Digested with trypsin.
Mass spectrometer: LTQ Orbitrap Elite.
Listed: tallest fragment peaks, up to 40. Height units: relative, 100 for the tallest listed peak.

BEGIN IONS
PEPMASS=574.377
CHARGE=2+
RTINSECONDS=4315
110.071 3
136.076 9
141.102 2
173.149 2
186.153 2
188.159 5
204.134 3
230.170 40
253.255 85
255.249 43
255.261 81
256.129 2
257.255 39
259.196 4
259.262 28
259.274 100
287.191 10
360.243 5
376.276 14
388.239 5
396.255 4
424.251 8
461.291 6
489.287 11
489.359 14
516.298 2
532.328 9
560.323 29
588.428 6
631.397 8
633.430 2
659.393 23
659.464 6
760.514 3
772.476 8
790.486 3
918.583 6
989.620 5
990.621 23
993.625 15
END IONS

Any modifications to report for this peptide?
Reportable modification: yes; a TMT 6/10/11-plex tag on the N-terminus and a TMT 6/10/11-plex tag on K7.

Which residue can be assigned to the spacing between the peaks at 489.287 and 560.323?
A residue mass of 71.037, that of alanine (A), matches the observed gap of 71.036.

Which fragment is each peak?
cleaved tag 230.170 | a1 259.196 | b1 287.191 | a2 360.243 | y1 376.276 | b2 388.239 | a3 461.291 | b3 489.287 | y2 489.359 | a4 532.328 | b4 560.323 | y3 588.428 | a5 631.397 | b5 659.393 | y4 659.464 | y5 760.514 | b6 772.476

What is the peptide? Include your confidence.
* (+229.16)-GTTAVLK(+229.16), 0.99

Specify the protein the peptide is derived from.
Proteasome subunit beta (MGAL_10B066744, A0A8B6G181), residues 246 to 252.